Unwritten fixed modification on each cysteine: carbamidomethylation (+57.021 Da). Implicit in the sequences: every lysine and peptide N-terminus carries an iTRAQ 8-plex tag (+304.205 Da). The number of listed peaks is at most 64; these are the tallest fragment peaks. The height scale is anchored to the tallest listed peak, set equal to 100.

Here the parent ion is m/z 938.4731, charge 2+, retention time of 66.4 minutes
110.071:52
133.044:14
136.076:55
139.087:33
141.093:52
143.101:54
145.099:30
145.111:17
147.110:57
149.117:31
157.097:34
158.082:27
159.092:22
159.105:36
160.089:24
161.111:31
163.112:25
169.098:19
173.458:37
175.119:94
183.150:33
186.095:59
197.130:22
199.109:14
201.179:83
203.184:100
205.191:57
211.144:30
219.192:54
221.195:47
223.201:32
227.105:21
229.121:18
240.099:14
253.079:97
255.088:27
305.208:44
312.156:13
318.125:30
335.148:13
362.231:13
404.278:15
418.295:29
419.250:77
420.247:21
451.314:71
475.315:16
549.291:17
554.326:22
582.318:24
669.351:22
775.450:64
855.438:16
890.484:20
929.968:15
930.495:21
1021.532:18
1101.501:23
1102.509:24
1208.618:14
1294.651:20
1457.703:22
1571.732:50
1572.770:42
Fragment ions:
175.119,y1 +R
335.148,y2 +C
549.291,y4 +TI
775.450,y6 +II
890.484,y7 +D
1021.532,y8 +M
1294.651,y10 +SW
1457.703,y11 +Y
419.250,b1 +N
582.318,b2 +Y
669.351,b3 +S
855.438,b4 +W
1101.501,b6 +MD
318.125,y2-NH3
554.326,a2
929.968,prec-NH3++
133.044,imm C(cam)
136.076,imm Y
159.092,imm W
1102.509,b6 iso1
ID: NYSWMDIITICR (prob. 99%)
Elemental formula: C76[13C]7H130N21[15N]O23S2
Theoretical neutral mass: 1874.9326 Da
Intensity explained: 28%
Backbone bonds with an ion: 9 of 11
Observed mass: 1874.932 Da
Order not fixed by the main ion series: T9-I10

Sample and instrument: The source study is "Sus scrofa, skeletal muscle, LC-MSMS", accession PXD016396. The sample was sourced from Sus scrofa domesticus. Experimental condition: run type: fraction series; strain: Duroc x Landrace x Large White crossbred; material: longissimus dorsi skeletal muscle; multiplexed diets: control (1.31% lysine), lysine deficiency (0.83% lysine), lysine rescue, pooled reference; fraction: 14. Digestion: trypsin. These are HCD spectra acquired on Orbitrap Fusion.